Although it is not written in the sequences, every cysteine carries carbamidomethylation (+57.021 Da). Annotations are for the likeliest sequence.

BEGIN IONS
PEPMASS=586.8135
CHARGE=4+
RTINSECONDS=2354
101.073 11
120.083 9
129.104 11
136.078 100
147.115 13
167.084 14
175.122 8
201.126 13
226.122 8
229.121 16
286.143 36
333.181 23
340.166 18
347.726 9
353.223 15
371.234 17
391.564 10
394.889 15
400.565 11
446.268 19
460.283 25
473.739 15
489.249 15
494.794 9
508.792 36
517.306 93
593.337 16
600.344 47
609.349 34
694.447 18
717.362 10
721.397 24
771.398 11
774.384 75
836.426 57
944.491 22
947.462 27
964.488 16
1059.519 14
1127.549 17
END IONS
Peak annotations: 147.115 y1 +K | 333.181 y3 +GE | 446.268 y4 +L | 593.337 y5 +F | 721.397 y7 +GA | 836.426 y8 +D | 964.488 y9 +Q | 1127.549 y10 +Y | 694.447 b7 | 347.726 b7^2 | 460.283 b10^2 +PGA | 517.306 b11^2 +N | 609.349 b13^2 +PS | 129.104 y1-H2O | 947.462 y9-NH3 | 473.739 y9-H2O^2 | 508.792 b11-NH3^2 | 600.344 b13-H2O^2 | 226.122 APG internal | 340.166 PGAN internal | 101.073 imm(Q) | 120.083 imm(F) | 136.078 imm(Y)
Interpretation: RAGKPLAPGANPSYQDGAFLGEK 0.99
Mass error: +11.8 ppm | Order taken from the database: R1-A7, P8-A10, P12-S13, G17-A18, G21-E22
Likely co-fragmented peptide: LDGLGEVQADR, charge 2, m/z 586.81; its peaks: 175.122 y1 | 229.121 b2 | 286.143 b3 | 489.249 y4 | 717.362 y6 | 774.384 y7 | 944.491 y9 | 1059.519 y10

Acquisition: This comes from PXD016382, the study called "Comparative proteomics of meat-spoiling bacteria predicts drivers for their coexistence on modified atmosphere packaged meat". Protease used: trypsin. Instrument: Q Exactive HF-X (fragmentation by HCD).